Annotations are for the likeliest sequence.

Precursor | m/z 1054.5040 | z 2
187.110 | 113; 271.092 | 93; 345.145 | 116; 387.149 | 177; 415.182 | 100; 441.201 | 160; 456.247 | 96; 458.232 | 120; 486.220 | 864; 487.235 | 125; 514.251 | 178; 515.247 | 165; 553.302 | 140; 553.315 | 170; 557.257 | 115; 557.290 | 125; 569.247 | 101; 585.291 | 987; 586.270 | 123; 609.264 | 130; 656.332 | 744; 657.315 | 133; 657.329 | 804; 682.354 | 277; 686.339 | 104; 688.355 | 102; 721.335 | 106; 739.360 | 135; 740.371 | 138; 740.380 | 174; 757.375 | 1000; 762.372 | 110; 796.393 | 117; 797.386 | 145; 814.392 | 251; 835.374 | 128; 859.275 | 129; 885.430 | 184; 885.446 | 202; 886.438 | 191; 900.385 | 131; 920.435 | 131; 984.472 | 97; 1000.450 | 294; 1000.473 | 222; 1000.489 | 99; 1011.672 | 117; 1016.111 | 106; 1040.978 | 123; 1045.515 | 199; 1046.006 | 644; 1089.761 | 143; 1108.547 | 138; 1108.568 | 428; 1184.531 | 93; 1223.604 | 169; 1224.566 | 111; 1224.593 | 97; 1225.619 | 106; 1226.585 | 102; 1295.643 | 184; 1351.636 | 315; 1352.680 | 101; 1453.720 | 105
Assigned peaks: 553.315 = y6, 682.354 = y7 +E, 1108.568 = y11, 1223.604 = y12 +D, 1351.636 = y14 +GA, 762.372 = y16++ +AT, 387.149 = b4, 486.220 = b5 +V, 585.291 = b6 +V, 656.332 = b7 +A, 757.375 = b8 +T, 814.392 = b9 +G, 885.430 = b10 +A, 1000.450 = b11 +D, 1184.531 = b13 +PS, 739.360 = b8-H2O, 796.393 = b9-H2O, 557.290 = a6, 1045.515 = precursor-H2O++, 1046.006 = precursor-NH3++, 415.182 = int. AEDV, 886.438 = b10 13C
ID: AAEDVVATGADPSELEGGGLLH
Confidence: 0.90
Theoretical neutral mass: 2107.0069 Da; Intensity explained: 56%; Cleavages seen: 11 of 21; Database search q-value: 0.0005; Source protein: Membrane-associated progesterone receptor component 1 (Pgrmc1, O55022); Protein positions: 2-23; Species: Mus musculus; Observed mass: 2106.993 Da; Order not shown by the fragments: A1-D4, P12-S13, E14-L15, G17-H22

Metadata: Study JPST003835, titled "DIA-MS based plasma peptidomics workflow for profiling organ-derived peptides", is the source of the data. Sample: Mus musculus. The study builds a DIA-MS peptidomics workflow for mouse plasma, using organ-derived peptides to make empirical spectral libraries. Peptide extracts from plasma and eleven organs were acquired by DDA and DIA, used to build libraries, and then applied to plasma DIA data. The analysis was done without digesting the sample with a protease. Note that the instrument was timsTOF HT.